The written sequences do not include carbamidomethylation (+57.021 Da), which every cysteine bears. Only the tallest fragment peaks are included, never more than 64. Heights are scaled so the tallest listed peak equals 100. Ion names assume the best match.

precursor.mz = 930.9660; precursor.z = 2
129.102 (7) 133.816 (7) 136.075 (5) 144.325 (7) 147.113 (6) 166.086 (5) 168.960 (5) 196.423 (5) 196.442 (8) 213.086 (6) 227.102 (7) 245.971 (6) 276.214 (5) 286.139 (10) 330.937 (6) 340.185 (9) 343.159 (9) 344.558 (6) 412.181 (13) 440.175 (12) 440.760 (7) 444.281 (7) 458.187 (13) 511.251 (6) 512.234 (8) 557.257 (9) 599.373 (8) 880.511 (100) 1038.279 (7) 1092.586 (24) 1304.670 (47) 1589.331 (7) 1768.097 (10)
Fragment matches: 147.11 -> y1 +K, 599.37 -> y5, 880.51 -> y8 +PPS, 1092.59 -> y10 +PD, 1304.67 -> y12 +PD, 286.14 -> b3 +DGL, 343.16 -> b4 +G, 458.19 -> b5 +D, 557.26 -> b6 +V, 129.10 -> y1-18, 440.18 -> b5-18, 213.09 -> internal-PD, 227.10 -> internal-PE, 340.19 -> internal-PEL
Sequence: DGLGDVPDPDPPSPELLK
Match probability: 90%
PTMs: none | Chemical formula: C82H129N19O30 | Theoretical neutral mass: 1859.9153 Da | Mass error: +1.2 ppm | Explained intensity: 67% | Bonds covered: 8 of 17 | From protein: Inosine-uridine preferring nucleoside hydrolase-like (LOC115576895, A0A671UFI0) | Taxon: Sparus aurata | Neutral mass: 1859.917 Da | Order taken from the database: D1-L3, P7-D8, P9-D10, P11-S13, P14-L17

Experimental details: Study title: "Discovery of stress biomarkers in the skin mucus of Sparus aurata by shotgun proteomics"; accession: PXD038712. Organism of origin: Sparus aurata. Sample details: material: skin mucus; treatment: hypoxia. The digestion used trypsin. Note that the instrument was Q Exactive.